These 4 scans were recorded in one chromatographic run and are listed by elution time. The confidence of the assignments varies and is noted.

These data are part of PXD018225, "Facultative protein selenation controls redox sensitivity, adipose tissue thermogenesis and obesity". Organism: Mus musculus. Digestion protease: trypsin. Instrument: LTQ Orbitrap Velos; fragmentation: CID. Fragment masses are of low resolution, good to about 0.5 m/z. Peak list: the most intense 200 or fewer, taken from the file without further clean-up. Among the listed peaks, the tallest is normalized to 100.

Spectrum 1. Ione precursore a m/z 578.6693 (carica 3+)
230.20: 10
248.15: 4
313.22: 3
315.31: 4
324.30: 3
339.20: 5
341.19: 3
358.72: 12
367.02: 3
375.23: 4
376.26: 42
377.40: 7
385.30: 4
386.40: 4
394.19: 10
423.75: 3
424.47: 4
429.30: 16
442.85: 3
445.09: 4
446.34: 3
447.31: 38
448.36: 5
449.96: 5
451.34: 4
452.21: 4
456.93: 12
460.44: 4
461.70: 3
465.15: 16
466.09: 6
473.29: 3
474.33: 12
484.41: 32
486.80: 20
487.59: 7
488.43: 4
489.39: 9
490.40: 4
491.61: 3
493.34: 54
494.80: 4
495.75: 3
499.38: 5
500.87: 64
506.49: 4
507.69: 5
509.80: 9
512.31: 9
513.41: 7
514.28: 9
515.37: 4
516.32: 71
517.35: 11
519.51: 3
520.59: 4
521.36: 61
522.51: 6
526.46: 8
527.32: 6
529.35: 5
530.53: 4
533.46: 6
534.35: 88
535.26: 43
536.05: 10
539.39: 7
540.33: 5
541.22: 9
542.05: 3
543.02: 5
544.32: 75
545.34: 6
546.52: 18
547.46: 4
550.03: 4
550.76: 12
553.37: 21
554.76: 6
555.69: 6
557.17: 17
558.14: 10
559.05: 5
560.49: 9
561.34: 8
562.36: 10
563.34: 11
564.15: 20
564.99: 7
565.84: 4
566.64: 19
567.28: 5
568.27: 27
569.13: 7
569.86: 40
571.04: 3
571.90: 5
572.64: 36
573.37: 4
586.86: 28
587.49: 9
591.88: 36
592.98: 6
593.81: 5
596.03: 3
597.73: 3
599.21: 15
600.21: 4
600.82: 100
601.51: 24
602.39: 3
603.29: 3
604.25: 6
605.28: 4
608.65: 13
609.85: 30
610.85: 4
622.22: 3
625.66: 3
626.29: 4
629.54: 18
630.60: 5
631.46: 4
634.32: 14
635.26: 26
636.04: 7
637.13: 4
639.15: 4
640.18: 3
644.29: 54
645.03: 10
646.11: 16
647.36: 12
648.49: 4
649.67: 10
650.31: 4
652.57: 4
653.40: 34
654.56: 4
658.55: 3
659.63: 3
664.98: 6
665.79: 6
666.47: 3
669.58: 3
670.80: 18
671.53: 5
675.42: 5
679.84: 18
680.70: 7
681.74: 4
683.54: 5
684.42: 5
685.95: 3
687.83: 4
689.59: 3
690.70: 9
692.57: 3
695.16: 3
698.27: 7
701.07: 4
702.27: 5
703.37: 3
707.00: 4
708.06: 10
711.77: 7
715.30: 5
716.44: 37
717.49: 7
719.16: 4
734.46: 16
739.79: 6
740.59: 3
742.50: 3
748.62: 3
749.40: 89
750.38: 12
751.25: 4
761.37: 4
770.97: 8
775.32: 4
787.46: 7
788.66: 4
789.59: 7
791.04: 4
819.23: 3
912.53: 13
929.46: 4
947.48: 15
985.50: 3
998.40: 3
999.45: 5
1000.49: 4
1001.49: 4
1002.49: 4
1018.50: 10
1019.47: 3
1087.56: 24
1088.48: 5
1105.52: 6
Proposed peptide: [+229.1629]-YQLDPTAS[-18.0106]ISAK[+229.1629]
Confidence: 85%
Alternative assignments: none found
Mods: a TMT 6/10/11-plex tag on the N-terminus, dehydration on S8 and a TMT 6/10/11-plex tag on K12
Protein match: Non-selective voltage-gated ion channel VDAC2 (Vdac2, Q60930)
Residues the ladder does not order: Y1-Q2, P5-T6
Peak identities: y1+ 376.26 | y2+ 447.31 | y3+ 534.35 | y5+ 716.44 | y5++ 358.72 | y6+ 787.46 | y6++ 394.19 | y9++ 550.76 | b2+ 521.36 | b3+ 634.32 | b4+ 749.40 | b6+ 947.48 | b6++ 474.33 | b7+ 1018.50 | b7++ 509.80 | b8+ 1087.56 | b8++ 544.32 | b9++ 600.82 | b10++ 644.29 | b11++ 679.84 | y2-H2O+ 429.30 | b7-H2O++ 500.87 | b9-H2O++ 591.88 | a2+ or y8++ 493.34 | p-H2O+++ 572.64 | y1+ M+1 377.40 | y2+ M+1 448.36 | b2+ M+1 522.51 | y5+ M+1 717.49 | b4+ M+1 750.38 | b7+ M+1 1019.47 | b8+ M+1 1088.48

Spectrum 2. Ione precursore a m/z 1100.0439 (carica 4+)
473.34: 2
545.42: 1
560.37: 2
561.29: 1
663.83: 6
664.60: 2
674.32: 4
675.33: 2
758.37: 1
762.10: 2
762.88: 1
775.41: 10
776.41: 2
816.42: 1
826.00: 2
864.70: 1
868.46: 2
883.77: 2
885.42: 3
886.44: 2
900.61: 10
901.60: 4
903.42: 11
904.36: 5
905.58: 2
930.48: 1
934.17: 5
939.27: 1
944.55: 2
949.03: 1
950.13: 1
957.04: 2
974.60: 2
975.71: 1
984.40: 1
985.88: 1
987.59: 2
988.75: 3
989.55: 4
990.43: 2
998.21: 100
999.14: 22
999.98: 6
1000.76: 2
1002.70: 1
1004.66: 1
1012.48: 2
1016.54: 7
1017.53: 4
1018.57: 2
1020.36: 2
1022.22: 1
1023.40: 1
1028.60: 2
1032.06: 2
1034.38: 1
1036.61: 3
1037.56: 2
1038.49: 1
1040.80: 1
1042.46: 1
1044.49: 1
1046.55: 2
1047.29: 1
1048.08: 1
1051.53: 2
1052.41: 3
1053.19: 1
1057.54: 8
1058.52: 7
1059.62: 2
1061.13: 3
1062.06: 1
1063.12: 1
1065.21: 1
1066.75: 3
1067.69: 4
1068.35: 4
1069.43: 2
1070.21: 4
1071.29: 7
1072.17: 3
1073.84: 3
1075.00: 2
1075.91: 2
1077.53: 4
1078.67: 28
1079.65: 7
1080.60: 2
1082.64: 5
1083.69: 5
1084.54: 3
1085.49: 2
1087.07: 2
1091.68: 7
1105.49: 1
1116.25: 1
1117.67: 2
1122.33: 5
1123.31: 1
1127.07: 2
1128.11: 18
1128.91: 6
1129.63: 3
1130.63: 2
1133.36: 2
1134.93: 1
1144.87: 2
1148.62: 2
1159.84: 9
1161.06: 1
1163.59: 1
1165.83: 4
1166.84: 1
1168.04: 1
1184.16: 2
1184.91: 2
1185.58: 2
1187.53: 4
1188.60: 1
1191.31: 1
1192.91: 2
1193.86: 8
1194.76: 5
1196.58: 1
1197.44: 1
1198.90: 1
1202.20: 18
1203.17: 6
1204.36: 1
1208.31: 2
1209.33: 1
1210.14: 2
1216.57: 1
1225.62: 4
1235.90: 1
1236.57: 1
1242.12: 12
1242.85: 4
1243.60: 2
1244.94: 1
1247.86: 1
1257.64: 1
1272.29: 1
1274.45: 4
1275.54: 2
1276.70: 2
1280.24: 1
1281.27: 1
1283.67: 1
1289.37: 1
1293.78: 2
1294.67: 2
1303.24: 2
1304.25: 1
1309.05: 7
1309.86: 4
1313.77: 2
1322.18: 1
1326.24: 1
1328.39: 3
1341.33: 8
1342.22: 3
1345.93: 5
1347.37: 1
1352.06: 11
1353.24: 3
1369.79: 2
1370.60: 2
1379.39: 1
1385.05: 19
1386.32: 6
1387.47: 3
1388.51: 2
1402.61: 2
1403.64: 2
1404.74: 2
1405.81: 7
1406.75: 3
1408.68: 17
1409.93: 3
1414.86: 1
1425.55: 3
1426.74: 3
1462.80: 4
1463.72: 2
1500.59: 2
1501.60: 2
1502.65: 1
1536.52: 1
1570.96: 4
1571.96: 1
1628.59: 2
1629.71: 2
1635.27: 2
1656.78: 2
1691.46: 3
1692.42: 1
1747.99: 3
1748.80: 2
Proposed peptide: [+229.1629]-ETPSC[+125.0477]PK[+229.1629]PVQDTQPPES[+79.9663]PVENSEQLLQTNSGAVAR
Confidence: 75%
Alternative assignments: [+229.1629]-ETPSC[+125.0477]PK[+229.1629]PVQDTQPPESPVENS[+79.9663]EQLLQTNSGAVAR [10%]
Protein match: Mitochondrial antiviral-signaling protein (Mavs, Q8VCF0)
Peak identities (best match): y6+ 560.37 | y7+ 674.32 | y8+ 775.41 | y9+ 903.42 | y10+ 1016.54 | y11+ 1129.63 | y22++ 1202.20 | b13++ 998.21 | b16++ 1159.84 | b19++ 1341.33 | b21++ 1462.80 | y9-H2O+ 885.42 | y7+ M+1 675.33 | y8+ M+1 776.41 | y9+ M+1 904.36 | y10+ M+1 1017.53 | y11+ M+1 1130.63

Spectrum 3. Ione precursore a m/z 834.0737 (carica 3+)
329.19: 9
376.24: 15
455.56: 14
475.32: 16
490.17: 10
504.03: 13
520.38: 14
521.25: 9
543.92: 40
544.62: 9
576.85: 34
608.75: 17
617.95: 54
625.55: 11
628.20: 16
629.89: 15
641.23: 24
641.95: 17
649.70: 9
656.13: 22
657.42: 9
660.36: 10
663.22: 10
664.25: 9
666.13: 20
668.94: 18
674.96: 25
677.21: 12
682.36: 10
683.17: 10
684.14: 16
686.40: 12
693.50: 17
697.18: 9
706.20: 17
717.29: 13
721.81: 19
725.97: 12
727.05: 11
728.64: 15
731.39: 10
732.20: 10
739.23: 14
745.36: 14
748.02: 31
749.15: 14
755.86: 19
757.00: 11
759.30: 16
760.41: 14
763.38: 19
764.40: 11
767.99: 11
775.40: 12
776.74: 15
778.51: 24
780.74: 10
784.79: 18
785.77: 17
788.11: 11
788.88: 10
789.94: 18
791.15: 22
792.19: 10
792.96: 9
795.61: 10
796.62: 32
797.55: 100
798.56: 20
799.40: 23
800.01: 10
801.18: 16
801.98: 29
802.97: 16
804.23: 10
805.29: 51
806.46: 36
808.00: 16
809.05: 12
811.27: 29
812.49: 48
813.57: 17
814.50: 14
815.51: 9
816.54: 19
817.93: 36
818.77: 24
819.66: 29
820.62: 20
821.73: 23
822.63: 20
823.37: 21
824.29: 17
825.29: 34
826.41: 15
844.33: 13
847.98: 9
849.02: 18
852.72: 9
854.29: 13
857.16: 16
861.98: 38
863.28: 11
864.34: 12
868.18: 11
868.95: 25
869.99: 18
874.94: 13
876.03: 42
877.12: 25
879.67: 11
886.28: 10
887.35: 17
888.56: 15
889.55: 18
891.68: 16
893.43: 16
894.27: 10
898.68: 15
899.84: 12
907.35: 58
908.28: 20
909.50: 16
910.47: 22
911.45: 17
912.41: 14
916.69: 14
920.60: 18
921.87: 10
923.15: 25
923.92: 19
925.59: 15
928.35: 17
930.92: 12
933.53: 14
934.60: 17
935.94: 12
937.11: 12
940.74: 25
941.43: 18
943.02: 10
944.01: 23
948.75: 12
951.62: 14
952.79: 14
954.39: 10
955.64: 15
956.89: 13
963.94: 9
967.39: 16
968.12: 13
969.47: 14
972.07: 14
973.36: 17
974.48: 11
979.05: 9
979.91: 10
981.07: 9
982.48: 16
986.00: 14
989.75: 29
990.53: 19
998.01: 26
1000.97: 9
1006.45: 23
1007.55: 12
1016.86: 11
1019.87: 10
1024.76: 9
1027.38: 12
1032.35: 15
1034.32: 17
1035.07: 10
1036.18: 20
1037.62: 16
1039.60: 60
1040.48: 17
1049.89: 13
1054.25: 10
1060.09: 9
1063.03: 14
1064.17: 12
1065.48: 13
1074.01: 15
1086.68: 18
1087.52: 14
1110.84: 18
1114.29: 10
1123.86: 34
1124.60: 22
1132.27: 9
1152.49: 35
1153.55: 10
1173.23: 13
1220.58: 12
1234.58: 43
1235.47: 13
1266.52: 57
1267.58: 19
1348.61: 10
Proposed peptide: [+229.1629]-YDATMVEINPMVEDS[+27.9949]DGK[+229.1629]
Confidence: 40%
Alternative assignments: none found
Peak identities: y1+ 376.24 | y4+ 663.22 | y6+ 907.35 | y7+ 1006.45 | y9+ 1234.58 | y9++ 617.95 | y10+ 1348.61 | y10++ 674.96 | y11++ 731.39 | b5+ 811.27 | b8+ 1152.49 | b8++ 576.85 | b9+ 1266.52 | b11++ 748.02 | b12++ 797.55 | b13++ 861.98 | b17++ 1063.03 | b6+ or b14-H2O++ 910.47 | y6+ M+1 908.28 | y7+ M+1 1007.55 | b8+ M+1 1153.55 | y9+ M+1 1235.47 | b9+ M+1 1267.58

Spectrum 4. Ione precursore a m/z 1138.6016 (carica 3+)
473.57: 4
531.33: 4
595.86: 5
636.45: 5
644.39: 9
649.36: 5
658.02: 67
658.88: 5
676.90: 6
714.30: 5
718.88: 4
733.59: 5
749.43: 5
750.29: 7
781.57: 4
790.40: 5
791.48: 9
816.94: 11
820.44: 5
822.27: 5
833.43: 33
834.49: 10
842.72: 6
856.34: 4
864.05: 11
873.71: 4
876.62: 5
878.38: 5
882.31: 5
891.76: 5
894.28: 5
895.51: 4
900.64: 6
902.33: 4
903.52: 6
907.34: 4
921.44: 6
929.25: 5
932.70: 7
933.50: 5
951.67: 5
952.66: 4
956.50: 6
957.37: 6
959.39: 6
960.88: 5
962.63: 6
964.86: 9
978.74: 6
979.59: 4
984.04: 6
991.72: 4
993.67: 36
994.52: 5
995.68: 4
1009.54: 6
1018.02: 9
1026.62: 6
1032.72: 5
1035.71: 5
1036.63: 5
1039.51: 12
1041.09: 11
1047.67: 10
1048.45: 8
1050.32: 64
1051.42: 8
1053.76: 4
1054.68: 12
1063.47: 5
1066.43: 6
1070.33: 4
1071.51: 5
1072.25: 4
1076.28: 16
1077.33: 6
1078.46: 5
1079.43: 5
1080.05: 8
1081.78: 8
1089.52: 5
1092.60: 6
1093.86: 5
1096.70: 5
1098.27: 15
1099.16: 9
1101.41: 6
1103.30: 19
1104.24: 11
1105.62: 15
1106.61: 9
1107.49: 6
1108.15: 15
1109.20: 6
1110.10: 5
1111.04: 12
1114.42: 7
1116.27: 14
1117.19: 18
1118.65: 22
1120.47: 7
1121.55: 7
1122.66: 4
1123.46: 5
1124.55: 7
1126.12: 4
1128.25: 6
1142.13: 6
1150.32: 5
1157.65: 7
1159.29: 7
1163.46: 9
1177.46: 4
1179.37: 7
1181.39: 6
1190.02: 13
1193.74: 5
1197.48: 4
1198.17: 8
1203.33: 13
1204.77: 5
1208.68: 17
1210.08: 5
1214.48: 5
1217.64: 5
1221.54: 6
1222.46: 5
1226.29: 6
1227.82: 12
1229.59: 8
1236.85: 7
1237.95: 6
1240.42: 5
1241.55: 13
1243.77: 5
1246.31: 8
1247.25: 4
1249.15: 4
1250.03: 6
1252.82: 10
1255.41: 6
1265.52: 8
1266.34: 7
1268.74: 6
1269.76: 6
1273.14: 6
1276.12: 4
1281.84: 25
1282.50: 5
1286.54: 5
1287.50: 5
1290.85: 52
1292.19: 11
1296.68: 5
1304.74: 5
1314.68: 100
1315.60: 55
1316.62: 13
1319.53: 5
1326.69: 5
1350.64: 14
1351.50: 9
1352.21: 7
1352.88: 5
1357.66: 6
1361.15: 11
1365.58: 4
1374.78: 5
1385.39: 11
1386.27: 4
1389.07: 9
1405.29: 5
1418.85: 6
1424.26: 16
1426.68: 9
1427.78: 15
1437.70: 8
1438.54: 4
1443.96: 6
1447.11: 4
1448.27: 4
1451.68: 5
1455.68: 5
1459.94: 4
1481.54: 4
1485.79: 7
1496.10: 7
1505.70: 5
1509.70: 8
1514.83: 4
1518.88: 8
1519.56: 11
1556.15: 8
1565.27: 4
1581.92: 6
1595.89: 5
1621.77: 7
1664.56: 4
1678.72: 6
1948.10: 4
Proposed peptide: [+229.1629]-TSLLFEDDAESGSSLFGLPPTSVPSATTK[+229.1629] as its M+1 isotope
Confidence: 90%
Alternative assignments: none found
Mods: a TMT 6/10/11-plex tag on the N-terminus and a TMT 6/10/11-plex tag on K29
Protein match: WASH complex subunit 2 (Washc2, Q6PGL7)
Residues the ladder does not order: T1-L3, E6-D7, D8-A9, G12-L15, P20-S22, P24-S25, A26-T28
Peak identities: y4+ 649.36 | y6+ 833.43 | y10+ 1217.64 | y11+ 1314.68 | y11++ 658.02 | y12+ 1427.78 | y14++ 816.94 | y22++ 1190.02 | y25++ 1385.39 | b3+ 531.33 | b4+ 644.39 | b5+ 791.48 | b9+ 1221.54 | b10+ 1350.64 | b11+ 1437.70 | b16++ 964.86 | b17++ 993.67 | b18++ 1050.32 | b22++ 1241.55 | b23++ 1290.85 | b28++ 1519.56 | y15-H2O++ 864.05 | b18-H2O++ 1041.09 | b23-H2O++ 1281.84 | y6+ M+1 834.49 | b9+ M+1 1222.46 | y11+ M+1 1315.60 | b10+ M+1 1351.50 | b11+ M+1 1438.54